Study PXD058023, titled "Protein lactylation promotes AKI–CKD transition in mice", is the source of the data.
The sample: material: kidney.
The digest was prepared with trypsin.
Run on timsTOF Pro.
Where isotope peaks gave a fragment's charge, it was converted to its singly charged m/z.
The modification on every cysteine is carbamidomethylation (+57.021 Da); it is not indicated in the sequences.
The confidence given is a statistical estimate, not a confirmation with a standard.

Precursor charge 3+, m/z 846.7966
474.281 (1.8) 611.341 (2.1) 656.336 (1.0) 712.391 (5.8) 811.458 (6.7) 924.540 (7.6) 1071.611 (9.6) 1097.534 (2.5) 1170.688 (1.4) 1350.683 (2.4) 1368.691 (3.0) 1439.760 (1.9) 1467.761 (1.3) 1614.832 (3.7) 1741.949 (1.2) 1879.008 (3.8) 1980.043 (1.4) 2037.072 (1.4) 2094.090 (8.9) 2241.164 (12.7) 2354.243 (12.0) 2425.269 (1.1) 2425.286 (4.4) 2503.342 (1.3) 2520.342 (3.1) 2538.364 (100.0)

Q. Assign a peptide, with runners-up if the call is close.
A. IAIFGGTHGNELTGVFLVTHWLR
Match confidence: 99%
Runners-up: nothing close

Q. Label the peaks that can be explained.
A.
474.281 y3
611.341 y4
656.336 b13^2
712.391 y5
811.458 y6
924.540 y7
1071.611 y8
1097.534 b11
1170.688 y9
1350.683 b14-H2O
1368.691 b14
1439.760 a15
1467.761 b15
1614.832 b16
1741.949 y15
1879.008 y16
1980.043 y17
2037.072 y18
2094.090 y19
2241.164 y20
2354.243 y21
2425.286 y22
2538.364 precursor

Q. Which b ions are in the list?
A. b11, b13, b14, b15 and b16.